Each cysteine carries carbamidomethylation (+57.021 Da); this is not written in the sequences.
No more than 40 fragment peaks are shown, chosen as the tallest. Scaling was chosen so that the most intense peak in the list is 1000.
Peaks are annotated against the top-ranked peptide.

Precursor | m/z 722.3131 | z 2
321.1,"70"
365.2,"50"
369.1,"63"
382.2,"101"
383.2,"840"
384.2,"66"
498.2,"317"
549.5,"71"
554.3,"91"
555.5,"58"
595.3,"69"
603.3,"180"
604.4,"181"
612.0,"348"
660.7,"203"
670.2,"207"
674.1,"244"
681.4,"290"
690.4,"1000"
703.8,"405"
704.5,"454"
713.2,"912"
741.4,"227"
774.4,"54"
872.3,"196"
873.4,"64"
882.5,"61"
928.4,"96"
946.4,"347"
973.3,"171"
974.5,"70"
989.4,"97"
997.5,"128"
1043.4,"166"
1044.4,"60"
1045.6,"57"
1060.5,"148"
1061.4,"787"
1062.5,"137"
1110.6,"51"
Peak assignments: 713.2 is precursor-H2O++ | 383.2 is y3+ | 1061.4 is b10+ | 946.4 is b9+ | 498.2 is y4+ | 741.4 is y7+ | 670.2 is y6+ | 872.3 is y8+ | 603.3 is y11-H2O++ | 973.3 is y9+ | 1043.4 is b10-H2O+ | 1062.5 is b10+ isotope | 928.4 is b9-H2O+ | 554.3 is b5-H2O+ | 974.5 is y9+ isotope | 595.3 is y5-H2O+ | 384.2 is y3+ isotope | 873.4 is y8+ isotope | 774.4 is b7+ | 1110.6 is y10+ | 365.2 is y3-H2O+
Candidate sequences:
1. YGP(+15.99)HTMAGDDPTR(+10.01) [favoured]
2. YGPH(+15.99)TMAGDDPTR(+10.01) [outside chance]
3. YGPHTM(+15.99)AGDDPTR(+10.01) [outside chance]
Protein: Pyruvate dehydrogenase E1 component subunit alpha (pdhA, P60089); Neutral mass: 1442.612 Da

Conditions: In terms of species, the sample is from Staphylococcus aureus subsp. aureus str. Newman. Conditions of this sample: strain: Newman; material: cells; medium: chemically defined medium without methionine; treatment: methionine addition after methionine deprivation; dose: 10 mM methionine. Digestion: trypsin. Fragment tolerance: 0.5 m/z.